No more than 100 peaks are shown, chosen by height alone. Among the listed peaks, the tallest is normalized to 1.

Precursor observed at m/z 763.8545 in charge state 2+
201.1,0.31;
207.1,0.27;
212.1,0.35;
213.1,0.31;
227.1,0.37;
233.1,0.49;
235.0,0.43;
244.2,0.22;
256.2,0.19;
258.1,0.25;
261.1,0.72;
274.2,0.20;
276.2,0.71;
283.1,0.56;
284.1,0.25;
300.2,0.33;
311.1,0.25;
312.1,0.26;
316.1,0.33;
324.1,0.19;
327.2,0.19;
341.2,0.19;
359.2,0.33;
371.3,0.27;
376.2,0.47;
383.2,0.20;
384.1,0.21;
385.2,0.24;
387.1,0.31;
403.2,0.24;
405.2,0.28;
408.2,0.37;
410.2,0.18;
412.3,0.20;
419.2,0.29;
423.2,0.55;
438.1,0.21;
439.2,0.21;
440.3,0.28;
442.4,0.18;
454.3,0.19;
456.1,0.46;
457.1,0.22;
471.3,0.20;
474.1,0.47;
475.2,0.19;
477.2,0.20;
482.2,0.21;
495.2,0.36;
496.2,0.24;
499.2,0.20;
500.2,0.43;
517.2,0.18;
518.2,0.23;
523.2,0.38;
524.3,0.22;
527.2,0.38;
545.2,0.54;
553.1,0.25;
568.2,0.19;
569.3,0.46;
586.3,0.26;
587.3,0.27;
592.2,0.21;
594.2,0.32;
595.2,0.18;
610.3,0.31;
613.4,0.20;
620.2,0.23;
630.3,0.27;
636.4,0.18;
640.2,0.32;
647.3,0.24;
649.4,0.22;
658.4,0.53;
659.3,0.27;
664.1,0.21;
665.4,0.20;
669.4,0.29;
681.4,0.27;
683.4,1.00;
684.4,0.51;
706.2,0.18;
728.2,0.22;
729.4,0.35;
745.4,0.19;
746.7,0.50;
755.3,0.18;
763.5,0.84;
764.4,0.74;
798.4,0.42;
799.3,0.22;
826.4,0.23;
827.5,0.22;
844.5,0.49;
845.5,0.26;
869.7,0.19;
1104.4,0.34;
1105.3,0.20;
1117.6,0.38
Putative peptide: ASAEDALADPYFSGL [99%]
PTMs: none | Elemental formula: C68H99N15O25 | Monoisotopic mass: 1525.6937 Da | Mass error: +0.5 ppm | Cleavages seen: 9 of 14 | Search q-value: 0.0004 | Observed mass: 1525.694 Da | Residues the ladder does not order: A1-E4, S13-L15
Annotated peaks:
| m/z | ion |
|---|---|
| 683.4 | y6 |
| 276.2 | y3 |
| 423.2 | y4 |
| 545.2 | b6 |
| 658.4 | b7 |
| 684.4 | y6 iso1 |
| 844.5 | b9 |
| 474.1 | b5 |
| 456.1 | b5-18 |
| 798.4 | y7 |
| 527.2 | b6-18 |
| 729.4 | b8 |
| 212.1 | b3-18 |
| 1104.4 | b11 |
| 359.2 | b4 |
| 405.2 | y4-18 |
| 659.3 | b7 iso1 |
| 586.3 | y5 |
| 845.5 | b9 iso1 |
| 258.1 | y3-18 |
| 826.4 | b9-18 |
| 799.3 | y7 iso1 |
| 665.4 | y6-18 |
| 1105.3 | b11 iso1 |
| 341.2 | b4-18 |
| 475.2 | b5 iso1 |
| 517.2 | a6 |

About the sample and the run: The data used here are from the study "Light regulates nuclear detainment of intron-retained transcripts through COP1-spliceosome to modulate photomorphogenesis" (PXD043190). The sample was prepared from Arabidopsis thaliana. Sample details: genotype: DCS6 overexpression (YFP tag); treatment: immunoprecipitation bait DCS6 (YFP tag). Enzymatic digestion was performed using trypsin. Instrument and fragmentation method: Orbitrap Fusion, HCD. Low-resolution MS/MS; allow 0.5 m/z on fragment masses.